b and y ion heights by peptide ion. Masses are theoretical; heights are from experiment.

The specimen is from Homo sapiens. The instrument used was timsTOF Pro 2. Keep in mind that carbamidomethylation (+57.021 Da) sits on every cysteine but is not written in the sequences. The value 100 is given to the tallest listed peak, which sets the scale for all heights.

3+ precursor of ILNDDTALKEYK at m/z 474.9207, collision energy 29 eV
-----
310.18 → 36 <y2>;
439.22 → 97 <y3>;
541.77 → 88 <y9^2>;
567.31 → 96 <y4>;
598.79 → 95 <y10^2>;
655.34 → 100 <y11^2>;
680.40 → 88 <y5>;
751.43 → 14 <y6>;
852.48 → 41 <y7>;
967.51 → 16 <y8>;
1082.54 → 14 <y9>
-----

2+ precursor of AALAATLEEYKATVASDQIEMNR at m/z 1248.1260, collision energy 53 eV
-----
327.20 → 20 <b4>;
870.46 → 34 <b9>;
992.45 → 14 <y8>;
1063.48 → 65 <y9>;
1162.55 → 77 <y10>;
1232.65 → 25 <b12>;
1263.60 → 32 <y11>;
1333.70 → 100 <b13>;
1334.64 → 25 <y12>;
1625.80 → 12 <y14>
-----

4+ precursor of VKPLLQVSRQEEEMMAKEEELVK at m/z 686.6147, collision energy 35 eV
-----
246.18 → 53 <y2>;
359.27 → 39 <y3>;
473.27 → 30 <y8^2>;
488.31 → 49 <y4>;
538.79 → 14 <y9^2>;
604.31 → 16 <y10^2>;
617.35 → 13 <y5>;
733.35 → 100 <y12^2>;
746.39 → 28 <y6>;
768.92 → 97 <b13^2>;
834.44 → 61 <b14^2>;
874.49 → 58 <y7>;
945.53 → 41 <y8>;
1033.00 → 41 <y17^2>;
1076.57 → 14 <y9>;
1097.03 → 73 <y18^2>;
1128.57 → 16 <b19^2>;
1153.57 → 14 <y19^2>;
1207.61 → 57 <y10>
-----